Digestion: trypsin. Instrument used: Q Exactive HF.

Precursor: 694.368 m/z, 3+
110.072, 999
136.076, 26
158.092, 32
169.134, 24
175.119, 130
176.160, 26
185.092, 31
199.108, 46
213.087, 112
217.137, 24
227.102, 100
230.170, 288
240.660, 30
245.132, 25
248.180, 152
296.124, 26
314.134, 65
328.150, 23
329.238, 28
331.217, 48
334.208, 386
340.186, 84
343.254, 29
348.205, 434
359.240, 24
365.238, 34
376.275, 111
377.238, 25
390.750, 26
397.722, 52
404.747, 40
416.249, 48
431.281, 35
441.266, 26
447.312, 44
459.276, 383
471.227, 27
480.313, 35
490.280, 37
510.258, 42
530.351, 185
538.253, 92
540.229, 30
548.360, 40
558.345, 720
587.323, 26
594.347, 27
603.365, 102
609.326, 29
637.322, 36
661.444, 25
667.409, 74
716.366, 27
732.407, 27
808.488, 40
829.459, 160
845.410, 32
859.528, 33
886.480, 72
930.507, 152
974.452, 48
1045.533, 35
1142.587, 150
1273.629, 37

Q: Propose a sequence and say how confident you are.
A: (tmt)-TQVHIMPDTPEIMLAR (0.99)

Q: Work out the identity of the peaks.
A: 110.07 (immonium H); 158.09 (y1-NH3); 175.12 (y1); 185.09 (internal PD-CO); 199.11 (internal TP); 213.09 (internal PD); 217.14 (internal IM-CO); 227.10 (internal PE); 230.17 (whole tag); 245.13 (internal IM); 296.12 (internal PDT-H2O); 314.13 (internal PDT); 328.15 (internal TPE); 331.22 (b1); 340.19 (internal PEI); 348.21 (b4++); 359.24 (y3); 404.75 (b5++); 431.28 (a2); 441.27 (b2-H2O); 459.28 (b2); 471.23 (internal PEIM); 490.28 (y4); 530.35 (a3); 540.23 (internal PDTPE); 558.35 (b3); 603.37 (y5); 637.32 (y11++); 732.41 (y6); 808.49 (b5); 829.46 (y7); 930.51 (y8); 1045.53 (y9); 1142.59 (y10); 1273.63 (y11)

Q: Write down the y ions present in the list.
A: y1, y3, y4, y5, y6, y7, y8, y9, y10 and y11.

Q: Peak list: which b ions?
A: b1, b2, b3, b4 and b5.

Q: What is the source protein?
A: Nebulin (NEB, F6U1P4), residues 2971 to 2986.

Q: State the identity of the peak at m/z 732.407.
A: m/z 732.407 is identified as y6, representing the last 6 residues (EIMLAR), charge 1+.